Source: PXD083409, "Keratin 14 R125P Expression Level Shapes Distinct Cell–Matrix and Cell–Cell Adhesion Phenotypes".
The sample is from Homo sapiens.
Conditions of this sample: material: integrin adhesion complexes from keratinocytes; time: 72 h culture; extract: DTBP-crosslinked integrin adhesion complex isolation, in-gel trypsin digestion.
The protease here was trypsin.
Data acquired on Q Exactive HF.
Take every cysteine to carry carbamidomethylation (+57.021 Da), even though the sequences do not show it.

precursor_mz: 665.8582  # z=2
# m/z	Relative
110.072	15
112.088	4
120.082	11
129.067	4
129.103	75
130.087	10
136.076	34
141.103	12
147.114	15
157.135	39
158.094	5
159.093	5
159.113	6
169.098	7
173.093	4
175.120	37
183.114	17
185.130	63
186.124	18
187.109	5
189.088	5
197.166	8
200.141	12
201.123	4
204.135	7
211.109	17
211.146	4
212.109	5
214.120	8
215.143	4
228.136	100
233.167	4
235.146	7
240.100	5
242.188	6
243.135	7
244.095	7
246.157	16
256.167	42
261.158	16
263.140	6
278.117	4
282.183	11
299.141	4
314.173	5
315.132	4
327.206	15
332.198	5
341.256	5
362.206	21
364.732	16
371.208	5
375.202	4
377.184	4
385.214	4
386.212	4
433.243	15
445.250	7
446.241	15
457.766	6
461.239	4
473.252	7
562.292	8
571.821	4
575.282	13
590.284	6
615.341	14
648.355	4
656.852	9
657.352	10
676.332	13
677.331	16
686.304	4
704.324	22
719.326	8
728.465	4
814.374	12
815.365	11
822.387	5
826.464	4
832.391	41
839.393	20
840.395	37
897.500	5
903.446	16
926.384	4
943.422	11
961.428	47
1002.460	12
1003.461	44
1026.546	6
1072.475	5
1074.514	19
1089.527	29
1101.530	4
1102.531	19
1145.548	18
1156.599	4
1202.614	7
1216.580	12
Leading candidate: KIWALEEENAK
Certainty: high
Alternative assignments: nothing close
Calculated monoisotopic mass: 1329.6929 Da; Share of listed intensity explained: 16%; Measured neutral mass: 1329.702 Da
Peak annotations:
y_1-H2O 129.103
y_1-NH3 130.087
y_1 147.114
imm(W) 159.093
y_2-H2O 200.141
y_2-NH3 201.123
b_2 242.188
y_3 332.198
y_4 461.239
y_5 590.284
precursor-H2O 2+ 656.852
precursor-NH3 2+ 657.352
y_6 719.326
y_8 903.446
y_9 1089.527
y_10 1202.614